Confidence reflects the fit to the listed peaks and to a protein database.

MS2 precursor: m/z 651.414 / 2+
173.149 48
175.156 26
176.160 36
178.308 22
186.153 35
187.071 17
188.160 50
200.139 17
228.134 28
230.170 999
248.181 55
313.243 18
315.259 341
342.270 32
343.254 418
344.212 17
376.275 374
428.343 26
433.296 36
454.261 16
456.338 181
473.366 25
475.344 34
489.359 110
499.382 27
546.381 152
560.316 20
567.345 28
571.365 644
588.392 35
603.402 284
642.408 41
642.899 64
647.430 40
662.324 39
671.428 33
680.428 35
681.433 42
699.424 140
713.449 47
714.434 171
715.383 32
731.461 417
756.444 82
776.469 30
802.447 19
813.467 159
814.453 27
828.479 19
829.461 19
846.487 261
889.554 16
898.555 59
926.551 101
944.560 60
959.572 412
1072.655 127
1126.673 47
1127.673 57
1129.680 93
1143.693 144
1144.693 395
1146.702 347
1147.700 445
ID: [TMT6plex]-ILDQGGLK[TMT6plex] - 99%
Modified residues: a TMT 6/10/11-plex tag on the N-terminus and a TMT 6/10/11-plex tag on K8
Molecular formula: C53[13C]8H106N12[15N]2O16
Calculated monoisotopic mass: 1300.8120 Da
Matched intensity: 68%
Cleavages seen: 7 of 7
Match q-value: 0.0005
Species: Mus musculus
Precursor neutral mass: 1300.813 Da
Cleavage: one end was not made by the enzyme
Order not fixed by the main ion series: none
Identified fragments:
228.13	int GGL
230.17	cleaved tag
315.26	a1
343.25	b1
376.28	y1
428.34	a2
456.34	b2
489.36	y2
546.38	y3
571.37	b3
603.40	y4
642.41	p-18^2+
642.90	p-17^2+
671.43	a4
699.42	b4
714.43	y5-17
731.46	y5
756.44	b5
813.47	b6
828.48	y6-18
829.46	y6-17
846.49	y6
898.56	a7
926.55	b7
959.57	y7

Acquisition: In terms of species, the sample is from Mus musculus. Experimental condition: material: jejunal tissue. Cleaved with trypsin. The measurements used Orbitrap Fusion Lumos as the mass spectrometer and HCD for fragmentation.